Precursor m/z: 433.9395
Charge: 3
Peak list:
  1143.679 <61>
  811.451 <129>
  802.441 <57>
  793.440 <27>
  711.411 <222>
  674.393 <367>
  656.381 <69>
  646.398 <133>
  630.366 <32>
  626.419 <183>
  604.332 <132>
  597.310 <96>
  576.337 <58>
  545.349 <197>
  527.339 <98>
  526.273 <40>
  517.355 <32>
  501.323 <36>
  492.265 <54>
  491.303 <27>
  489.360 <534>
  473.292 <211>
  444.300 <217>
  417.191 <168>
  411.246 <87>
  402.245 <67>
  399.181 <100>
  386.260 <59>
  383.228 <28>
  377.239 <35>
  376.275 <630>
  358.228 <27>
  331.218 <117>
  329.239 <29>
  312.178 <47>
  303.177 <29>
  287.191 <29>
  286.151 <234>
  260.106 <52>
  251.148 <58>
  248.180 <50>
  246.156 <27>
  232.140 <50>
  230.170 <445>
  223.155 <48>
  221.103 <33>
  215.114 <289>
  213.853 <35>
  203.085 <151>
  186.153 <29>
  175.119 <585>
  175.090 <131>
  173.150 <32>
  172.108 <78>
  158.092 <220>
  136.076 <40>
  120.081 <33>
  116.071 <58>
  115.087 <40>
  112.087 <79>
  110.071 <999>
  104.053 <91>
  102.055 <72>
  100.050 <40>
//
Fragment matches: y1 (376.28), y2 (489.36), y3 (626.42), b1 (331.22), b2 (444.30), b3 (545.35), b4 (674.39), b5 (811.45), b3-18 (527.34), b4-18 (656.38), b5-18 (793.44), a3 (517.36), a4 (646.40), internal HL-28 (223.16), internal HL (251.15), E immonium (102.06), H immonium (110.07), tag ion (230.17)
Assignment: [+229.1629]-TLTEHLK[+229.1629] (98%)
PTMs: a TMT 6/10/11-plex tag on the N-terminus and a TMT 6/10/11-plex tag on K7; Formula: C53[13C]8H104N12[15N]2O16; Calculated monoisotopic mass: 1298.7964 Da; Precursor error: +0.2 ppm; Bond coverage: 6 of 6; From protein: AF4/FMR2 family member 4 (AFF4, Q9UHB7); Location: 1027-1033; Observed mass: 1298.797 Da; Residues the ladder does not order: none

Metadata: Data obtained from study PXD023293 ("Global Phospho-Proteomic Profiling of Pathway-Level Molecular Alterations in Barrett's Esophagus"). The sample was prepared from Homo sapiens. Sample conditions: material: esophageal biopsy; multiplexed: Barrett's esophagus, paired adjacent normal and non-Barrett's control biopsies. The digest was prepared with trypsin. Tandem mass spectra were obtained on Q Exactive HF-X. Peaks come from MaxQuant's processed lists, in which most multiply charged fragments are given as 1+.